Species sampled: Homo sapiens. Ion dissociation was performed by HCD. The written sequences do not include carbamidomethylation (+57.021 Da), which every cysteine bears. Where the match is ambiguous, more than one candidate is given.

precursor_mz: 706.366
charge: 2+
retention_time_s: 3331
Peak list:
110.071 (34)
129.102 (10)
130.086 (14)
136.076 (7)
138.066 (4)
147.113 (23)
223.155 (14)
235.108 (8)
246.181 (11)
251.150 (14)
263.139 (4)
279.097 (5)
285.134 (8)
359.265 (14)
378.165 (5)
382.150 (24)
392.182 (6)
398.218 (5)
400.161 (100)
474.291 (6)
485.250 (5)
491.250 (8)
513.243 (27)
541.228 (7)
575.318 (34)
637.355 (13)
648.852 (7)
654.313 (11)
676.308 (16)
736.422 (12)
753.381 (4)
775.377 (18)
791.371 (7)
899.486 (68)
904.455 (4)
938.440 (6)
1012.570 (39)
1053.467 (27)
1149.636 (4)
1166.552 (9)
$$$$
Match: DFHIYVYDLVK
ID confidence: 99%
Elemental formula: C69H98N14O18
Cleavages seen: 10 of 10
Stretches of unproven order: none
Peak labels:
110.071  immonium H
129.102  y1-H2O
130.086  y1-NH3
136.076  immonium Y
147.113  y1
223.155  int. HI-CO
235.108  a2
246.181  y2
251.150  int. HI
263.139  int. YV
279.097  int. YD
285.134  int. FH
359.265  y3
378.165  int. VYD
382.150  b3-H2O
392.182  int. YDL
398.218  int. FHI
400.161  b3
474.291  y4
485.250  a4
491.250  int. VYDL
513.243  b4
541.228  int. YVYD
575.318  y9++
637.355  y5
648.852  y10++
676.308  b5
736.422  y6
775.377  b6
899.486  y7
938.440  b7
1012.570  y8
1053.467  b8
1149.636  y9
1166.552  b9